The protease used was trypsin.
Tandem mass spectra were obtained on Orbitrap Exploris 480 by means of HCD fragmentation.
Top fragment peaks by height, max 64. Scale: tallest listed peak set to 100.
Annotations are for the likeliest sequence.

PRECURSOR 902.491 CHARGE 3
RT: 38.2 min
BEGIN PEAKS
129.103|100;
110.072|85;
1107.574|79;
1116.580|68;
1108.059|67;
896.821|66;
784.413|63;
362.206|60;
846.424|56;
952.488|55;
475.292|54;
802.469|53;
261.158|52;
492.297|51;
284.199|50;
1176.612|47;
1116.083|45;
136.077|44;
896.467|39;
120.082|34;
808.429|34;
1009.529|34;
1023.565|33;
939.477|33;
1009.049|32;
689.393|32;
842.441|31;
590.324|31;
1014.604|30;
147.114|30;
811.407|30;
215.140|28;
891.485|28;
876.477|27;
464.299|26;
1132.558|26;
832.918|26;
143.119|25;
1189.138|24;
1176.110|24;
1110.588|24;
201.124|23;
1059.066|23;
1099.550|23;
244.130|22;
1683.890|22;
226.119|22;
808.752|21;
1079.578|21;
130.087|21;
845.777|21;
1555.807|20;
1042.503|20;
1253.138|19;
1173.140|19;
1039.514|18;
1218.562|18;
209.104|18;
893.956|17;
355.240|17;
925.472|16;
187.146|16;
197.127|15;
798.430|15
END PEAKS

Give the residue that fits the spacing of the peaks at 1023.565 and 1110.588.
Gap: 87.023 | Match: serine (S) | Residue mass: 87.032

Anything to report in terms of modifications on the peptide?
No modification to report.

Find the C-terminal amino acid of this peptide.
That is lysine (K).

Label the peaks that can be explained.
147.114 y1 +K | 261.158 y2 +N | 362.206 y3 +T | 475.292 y4 +L | 590.324 y5 +D | 689.393 y6 +V | 802.469 y7 +L | 1014.604 y9 +LV | 798.430 y15(2+) | 891.485 y17(2+) +VS | 1107.574 y21(2+) | 1176.110 y22(2+) +H | 284.199 b3 +GLI | 355.240 b4 +A | 492.297 b5 +H | 811.407 b8 +GFD | 1023.565 b10 +LV | 1110.588 b11 +S | 846.424 b17(2+) | 952.488 b19(2+) +LV | 1009.049 b20(2+) +L | 1116.083 b22(2+) +VD | 129.103 y1-H2O | 130.087 y1-NH3 | 244.130 y2-NH3 | 832.918 y16-H2O(2+) | 893.956 b18-H2O(2+) | 143.119 a2 | 464.299 a5 | 896.467 prec-H2O(3+) | 896.821 prec-NH3(3+) | 187.146 LT-CO internal | 209.104 AH internal | 215.140 LT internal | 110.072 immonium H | 120.082 immonium F | 1116.580 b22(2+) iso1 | 1176.612 y22(2+) iso1

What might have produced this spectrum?
- GLIAHGFDLVSGGTDNHLVLVDLTNK | 99%